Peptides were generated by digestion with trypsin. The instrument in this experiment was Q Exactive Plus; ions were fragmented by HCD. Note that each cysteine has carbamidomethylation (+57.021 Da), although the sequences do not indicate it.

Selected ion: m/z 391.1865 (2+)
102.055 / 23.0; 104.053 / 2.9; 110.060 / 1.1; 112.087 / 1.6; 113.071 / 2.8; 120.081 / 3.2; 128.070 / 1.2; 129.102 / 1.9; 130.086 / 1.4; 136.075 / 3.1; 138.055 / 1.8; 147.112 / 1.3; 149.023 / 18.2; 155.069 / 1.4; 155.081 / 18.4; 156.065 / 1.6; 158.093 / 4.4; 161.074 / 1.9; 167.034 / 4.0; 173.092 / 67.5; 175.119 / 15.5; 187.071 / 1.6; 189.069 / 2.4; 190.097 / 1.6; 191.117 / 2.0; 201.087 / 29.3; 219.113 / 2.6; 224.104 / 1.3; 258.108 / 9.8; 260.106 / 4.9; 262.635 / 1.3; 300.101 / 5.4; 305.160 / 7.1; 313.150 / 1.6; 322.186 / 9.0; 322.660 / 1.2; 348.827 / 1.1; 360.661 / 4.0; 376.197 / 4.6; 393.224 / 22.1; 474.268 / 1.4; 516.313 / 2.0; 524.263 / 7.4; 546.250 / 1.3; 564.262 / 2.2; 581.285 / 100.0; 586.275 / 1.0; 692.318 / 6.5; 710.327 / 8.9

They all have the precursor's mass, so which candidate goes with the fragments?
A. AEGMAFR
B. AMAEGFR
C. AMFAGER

Result: A, AEGMAFR.

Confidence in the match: firm
Interpreted peaks: Imm-E 102.055; Imm-M 104.053; Imm-R-NH3 112.087; Imm-F 120.081; y1-NH3 158.093; internal GM-CO 161.074; a2 173.092; y1 175.119; internal EG 187.071; internal GM 189.069; internal AF-CO 191.117; b2 201.087; internal AF 219.113; b3 258.108; internal GMA 260.106; y4^2 262.635; y2-NH3 305.160; y2 322.186; y3-NH3 376.197; y3 393.224; y4 524.263; y5-NH3 564.262; y5 581.285; y6-H2O 692.318; y6 710.327